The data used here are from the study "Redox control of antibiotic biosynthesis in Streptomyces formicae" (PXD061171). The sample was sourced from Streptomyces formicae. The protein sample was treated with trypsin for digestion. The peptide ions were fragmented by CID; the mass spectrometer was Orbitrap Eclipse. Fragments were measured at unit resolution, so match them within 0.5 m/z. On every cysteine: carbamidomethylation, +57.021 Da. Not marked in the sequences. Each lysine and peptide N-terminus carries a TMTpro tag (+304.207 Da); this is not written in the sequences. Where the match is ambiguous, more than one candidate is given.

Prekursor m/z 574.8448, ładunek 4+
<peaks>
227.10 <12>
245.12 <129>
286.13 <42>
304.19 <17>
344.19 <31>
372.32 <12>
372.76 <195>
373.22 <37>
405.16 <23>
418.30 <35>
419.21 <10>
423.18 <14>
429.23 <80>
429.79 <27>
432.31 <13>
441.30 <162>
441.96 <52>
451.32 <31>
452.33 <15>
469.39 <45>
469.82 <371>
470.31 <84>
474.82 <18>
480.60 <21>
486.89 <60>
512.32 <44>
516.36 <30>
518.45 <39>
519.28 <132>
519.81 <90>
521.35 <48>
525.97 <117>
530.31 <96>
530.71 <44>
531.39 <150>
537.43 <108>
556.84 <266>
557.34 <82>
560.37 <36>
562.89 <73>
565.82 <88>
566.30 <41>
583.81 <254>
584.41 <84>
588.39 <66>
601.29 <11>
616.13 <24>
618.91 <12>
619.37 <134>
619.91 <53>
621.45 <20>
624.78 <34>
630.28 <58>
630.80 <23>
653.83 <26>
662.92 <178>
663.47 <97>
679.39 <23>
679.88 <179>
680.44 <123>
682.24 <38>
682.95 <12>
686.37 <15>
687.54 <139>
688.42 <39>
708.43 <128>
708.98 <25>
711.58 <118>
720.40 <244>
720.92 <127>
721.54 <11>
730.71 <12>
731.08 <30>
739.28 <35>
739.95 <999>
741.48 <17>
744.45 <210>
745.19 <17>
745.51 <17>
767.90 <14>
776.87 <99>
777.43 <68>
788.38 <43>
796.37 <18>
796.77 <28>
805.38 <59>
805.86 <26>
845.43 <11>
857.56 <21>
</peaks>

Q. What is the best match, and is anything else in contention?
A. IIGVGLDSAEVGHPPVK
Confidence: 99%

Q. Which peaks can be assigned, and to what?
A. 451.32: y1, 441.30: y5++, 469.82: y6++, 519.28: y7++, 583.81: y8++, 619.37: y9++, 662.92: y10++, 720.40: y11++, 537.43: y13+++, 418.30: b1, 531.39: b2, 588.39: b3, 687.54: b4, 857.56: b6, 530.31: b8++, 565.82: b9++, 679.88: b11++, 708.43: b12++, 556.84: b9-H2O++, 560.37: a3, 372.76: y4++ or b5++, 744.45: y4 or b5, 776.87: y12++ or b13++, 419.21: b1 M+1, 688.42: b4 M+1

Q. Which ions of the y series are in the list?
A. y1, y5, y6, y7, y8, y9, y10, y11 and y13.

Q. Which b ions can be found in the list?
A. b1, b2, b3, b4, b6, b8, b9, b11 and b12.

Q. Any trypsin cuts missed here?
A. None.